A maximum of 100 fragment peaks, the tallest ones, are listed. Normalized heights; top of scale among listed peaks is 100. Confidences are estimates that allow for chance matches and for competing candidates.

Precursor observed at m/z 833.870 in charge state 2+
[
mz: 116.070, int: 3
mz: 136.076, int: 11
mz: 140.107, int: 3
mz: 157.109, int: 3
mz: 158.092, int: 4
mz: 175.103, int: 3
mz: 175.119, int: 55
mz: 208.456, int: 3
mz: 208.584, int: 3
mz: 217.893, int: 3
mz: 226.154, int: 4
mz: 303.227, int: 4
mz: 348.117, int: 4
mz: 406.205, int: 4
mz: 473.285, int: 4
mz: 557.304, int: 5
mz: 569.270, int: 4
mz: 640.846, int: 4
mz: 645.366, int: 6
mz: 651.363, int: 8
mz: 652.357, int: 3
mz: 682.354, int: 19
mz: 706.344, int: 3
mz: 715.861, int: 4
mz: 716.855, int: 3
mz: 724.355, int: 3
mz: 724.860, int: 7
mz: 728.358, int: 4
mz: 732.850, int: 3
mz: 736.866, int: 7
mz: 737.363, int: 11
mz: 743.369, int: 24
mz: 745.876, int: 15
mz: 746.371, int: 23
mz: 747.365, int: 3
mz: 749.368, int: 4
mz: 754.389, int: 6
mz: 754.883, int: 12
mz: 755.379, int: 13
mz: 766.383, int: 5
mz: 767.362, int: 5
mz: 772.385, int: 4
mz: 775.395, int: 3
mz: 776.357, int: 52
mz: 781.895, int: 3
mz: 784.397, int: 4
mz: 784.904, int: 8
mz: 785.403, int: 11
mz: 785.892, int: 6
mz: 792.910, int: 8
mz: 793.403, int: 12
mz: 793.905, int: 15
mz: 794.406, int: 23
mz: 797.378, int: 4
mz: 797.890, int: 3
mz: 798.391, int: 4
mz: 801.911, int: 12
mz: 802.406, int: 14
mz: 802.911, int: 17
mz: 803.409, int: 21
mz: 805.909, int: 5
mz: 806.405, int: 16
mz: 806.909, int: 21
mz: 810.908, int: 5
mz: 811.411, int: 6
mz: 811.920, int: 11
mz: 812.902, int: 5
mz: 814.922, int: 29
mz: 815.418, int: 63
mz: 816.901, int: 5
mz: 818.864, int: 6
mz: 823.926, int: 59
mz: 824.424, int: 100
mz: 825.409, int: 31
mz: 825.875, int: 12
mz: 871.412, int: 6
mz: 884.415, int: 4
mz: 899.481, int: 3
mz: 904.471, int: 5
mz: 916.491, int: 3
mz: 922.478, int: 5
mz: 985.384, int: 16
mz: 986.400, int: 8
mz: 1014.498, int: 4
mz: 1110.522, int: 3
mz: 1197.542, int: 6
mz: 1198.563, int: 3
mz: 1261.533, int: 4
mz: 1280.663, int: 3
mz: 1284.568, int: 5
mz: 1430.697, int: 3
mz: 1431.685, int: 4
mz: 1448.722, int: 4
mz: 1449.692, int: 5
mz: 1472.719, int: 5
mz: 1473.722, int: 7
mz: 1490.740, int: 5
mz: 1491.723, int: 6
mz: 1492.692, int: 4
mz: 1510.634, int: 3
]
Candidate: DSYSSSRSDLYSSGR (near certain, 99%)
PTMs: none
Chemical formula: C67H103N21O29
Calculated mass: 1665.7231 Da
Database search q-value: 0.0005
Protein: RNA-binding motif protein, X chromosome (RBMX, P38159)
Organism: Homo sapiens
Peak labels:
imm(Y)	136.076
y1-H2O	157.109
y1-NH3	158.092
y1	175.119
b3-H2O	348.117
y4	406.205
y5	569.270
y6	682.354
y13++	732.850
y14-H2O++	767.362
y14++	776.357
y7	797.378
y8	884.415
b9	985.384
y10-NH3	1110.522
y11-NH3	1197.542
b11	1261.533
y12-NH3	1284.568

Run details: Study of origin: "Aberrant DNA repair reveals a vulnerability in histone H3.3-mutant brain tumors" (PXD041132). Species: Homo sapiens. Protease: trypsin. Mass spectrometer: Q Exactive HF. Fragmentation method: HCD.